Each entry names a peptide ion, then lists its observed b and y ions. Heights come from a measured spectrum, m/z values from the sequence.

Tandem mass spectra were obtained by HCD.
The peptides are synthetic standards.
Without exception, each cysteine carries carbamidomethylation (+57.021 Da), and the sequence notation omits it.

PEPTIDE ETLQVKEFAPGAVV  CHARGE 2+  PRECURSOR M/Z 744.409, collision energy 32
mz[118.086]=60 = y1
mz[217.155]=620 = y2
mz[231.098]=160 = b2
mz[288.192]=20 = y3
mz[344.182]=60 = b3
mz[345.213]=10 = y4
mz[442.266]=1000 = y5
mz[472.240]=310 = b4
mz[513.303]=110 = y6
mz[523.779]=30 = b9++
mz[571.309]=290 = b5
mz[572.306]=80 = b10++
mz[572.822]=20 = y11++
mz[600.817]=130 = b11++
mz[636.335]=50 = b12++
mz[699.404]=30 = b6
mz[828.446]=140 = b7
mz[917.509]=110 = y9
mz[975.515]=160 = b8
mz[1016.578]=60 = y10
mz[1046.552]=550 = b9
mz[1144.636]=30 = y11
mz[1200.626]=110 = b11
mz[1271.663]=310 = b12
mz[1370.731]=10 = b13

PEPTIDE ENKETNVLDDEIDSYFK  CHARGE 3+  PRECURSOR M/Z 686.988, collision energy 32
mz[147.113]=220 = y1
mz[244.093]=40 = b2
mz[294.181]=370 = y2
mz[358.664]=80 = b6++
mz[372.188]=50 = b3
mz[408.198]=110 = b7++
mz[451.219]=10 = y7++
mz[457.245]=200 = y3
mz[501.230]=70 = b4
mz[522.254]=20 = b9++
mz[544.277]=510 = y4
mz[566.246]=60 = y9++
mz[579.767]=10 = b10++
mz[602.278]=70 = b5
mz[659.304]=690 = y5
mz[672.322]=10 = y11++
mz[716.321]=440 = b6
mz[772.388]=500 = y6
mz[815.389]=370 = b7
mz[901.430]=220 = y7
mz[908.436]=10 = y15++
mz[928.473]=30 = b8
mz[1016.457]=410 = y8
mz[1043.500]=10 = b9
mz[1131.484]=1000 = y9
mz[1158.527]=20 = b10
mz[1244.568]=250 = y10
mz[1287.570]=20 = b11

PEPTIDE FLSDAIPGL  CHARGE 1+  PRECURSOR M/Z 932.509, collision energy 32
mz[189.123]=20 = y2
mz[261.160]=320 = b2
mz[286.176]=960 = y3
mz[348.192]=130 = b3
mz[399.260]=120 = y4
mz[463.219]=240 = b4
mz[534.256]=1000 = b5
mz[647.340]=110 = b6

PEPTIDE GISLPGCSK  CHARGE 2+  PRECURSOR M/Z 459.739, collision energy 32
mz[147.113]=20 = y1
mz[171.113]=190 = b2
mz[234.145]=40 = y2
mz[258.145]=150 = b3
mz[274.628]=120 = y5++
mz[394.175]=60 = y3
mz[451.197]=80 = y4
mz[548.250]=1000 = y5
mz[661.334]=50 = y6
mz[748.366]=200 = y7

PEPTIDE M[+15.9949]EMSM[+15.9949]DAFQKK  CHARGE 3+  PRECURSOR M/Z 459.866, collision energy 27
mz[147.113]=194 = y1
mz[275.208]=235 = y2
mz[275.671]=122 = y4++
mz[277.085]=214 = b2
mz[311.190]=592 = y5++
mz[368.703]=82 = y6++
mz[403.266]=194 = y3
mz[408.126]=112 = b3
mz[442.221]=275 = y7++
mz[485.737]=837 = y8++
mz[495.158]=51 = b4
mz[550.335]=796 = y4
mz[551.257]=1000 = y9++
mz[615.778]=316 = y10++
mz[621.372]=214 = y5
mz[736.399]=296 = y6
mz[757.220]=265 = b6
mz[883.434]=92 = y7
mz[970.466]=51 = y8

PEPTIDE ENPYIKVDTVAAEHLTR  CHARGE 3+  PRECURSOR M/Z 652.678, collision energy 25
mz[175.119]=119 = y1
mz[244.093]=310 = b2
mz[263.658]=119 = y4++
mz[276.167]=71 = y2
mz[328.180]=48 = y5++
mz[363.698]=143 = y6++
mz[389.251]=143 = y3
mz[399.217]=238 = y7++
mz[448.751]=71 = y8++
mz[499.275]=95 = y9++
mz[504.209]=95 = b4
mz[526.310]=262 = y4
mz[556.788]=95 = y10++
mz[580.303]=24 = b10++
mz[606.323]=190 = y11++
mz[615.822]=24 = b11++
mz[617.293]=95 = b5
mz[655.352]=214 = y5
mz[670.370]=500 = y12++
mz[726.389]=357 = y6
mz[726.912]=286 = y13++
mz[784.391]=24 = b14++
mz[797.426]=500 = y7
mz[808.444]=190 = y14++
mz[856.970]=1000 = y15++
mz[896.495]=71 = y8
mz[997.543]=48 = y9
mz[1060.531]=48 = b9
mz[1112.569]=71 = y10
mz[1211.638]=48 = y11

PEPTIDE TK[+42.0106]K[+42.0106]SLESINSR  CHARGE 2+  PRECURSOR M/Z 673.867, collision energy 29
mz[175.119]=90 = y1
mz[262.151]=1000 = y2
mz[272.160]=570 = b2
mz[353.180]=10 = y6++
mz[442.266]=420 = b3
mz[529.298]=70 = b4
mz[576.310]=10 = y5
mz[642.382]=30 = b5
mz[705.353]=10 = y6
mz[771.425]=30 = b6
mz[818.437]=10 = y7
mz[858.457]=20 = b7
mz[905.469]=70 = y8
mz[1075.574]=50 = y9